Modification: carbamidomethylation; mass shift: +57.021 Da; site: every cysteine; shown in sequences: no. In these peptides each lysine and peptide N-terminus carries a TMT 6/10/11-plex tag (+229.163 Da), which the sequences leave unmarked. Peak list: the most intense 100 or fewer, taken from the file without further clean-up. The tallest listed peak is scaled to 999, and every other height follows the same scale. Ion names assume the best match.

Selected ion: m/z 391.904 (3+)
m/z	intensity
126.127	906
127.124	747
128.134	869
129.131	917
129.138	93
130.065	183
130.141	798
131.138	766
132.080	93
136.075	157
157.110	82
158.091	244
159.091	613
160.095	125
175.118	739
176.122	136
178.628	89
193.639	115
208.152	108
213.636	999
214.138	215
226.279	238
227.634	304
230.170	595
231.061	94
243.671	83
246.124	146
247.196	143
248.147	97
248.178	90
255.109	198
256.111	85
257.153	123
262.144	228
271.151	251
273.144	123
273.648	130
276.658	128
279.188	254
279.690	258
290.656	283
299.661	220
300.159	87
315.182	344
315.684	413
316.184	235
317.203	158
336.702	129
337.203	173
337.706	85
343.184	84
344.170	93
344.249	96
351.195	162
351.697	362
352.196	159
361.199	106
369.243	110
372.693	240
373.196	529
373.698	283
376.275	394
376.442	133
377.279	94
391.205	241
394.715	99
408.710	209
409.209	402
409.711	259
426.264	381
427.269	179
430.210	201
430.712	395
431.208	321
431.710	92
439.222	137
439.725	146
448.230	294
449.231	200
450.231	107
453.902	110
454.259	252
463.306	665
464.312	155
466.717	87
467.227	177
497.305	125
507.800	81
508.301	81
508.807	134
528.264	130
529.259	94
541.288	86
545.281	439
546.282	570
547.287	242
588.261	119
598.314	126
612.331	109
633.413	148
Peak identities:
ion	m/z
y1	376.275
y2	463.306
y4	633.413
b1	317.203
b2	454.259
b2^2+	227.634
b3	541.288
b3^2+	271.151
b4	598.314
b4^2+	299.661
y3-H2O^2+	279.690
b3-H2O^2+	262.144
b4-H2O^2+	290.656
a2	426.264
intact tag	230.170
reporter ion	126.127
reporter ion	127.124
reporter ion	128.134
reporter ion	129.131
reporter ion	129.138
reporter ion	130.141
reporter ion	131.138
b4^2+ isotope	300.159
y1 isotope	377.279
a2 isotope	427.269
y2 isotope	464.312
Ranked matches:
1. SHSGLSK (90%)
PTMs: only the fixed ones | Intensity explained: 40% | Backbone bonds with an ion: 6 of 6 | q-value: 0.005 | Protein match: DnaJ homolog subfamily C member 17 (DNAJC17, Q9NVM6) | Location: 258-264 | Species: Homo sapiens

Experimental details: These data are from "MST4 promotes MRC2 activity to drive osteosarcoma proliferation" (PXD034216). The specimen is from Homo sapiens. Sample details: strain: SaOS-2; material: osteosarcoma cells; tmt mix: MST4 overexpression and empty vector control, three replicates each. Protease: trypsin. MS/MS on Orbitrap Fusion, fragmentation by HCD.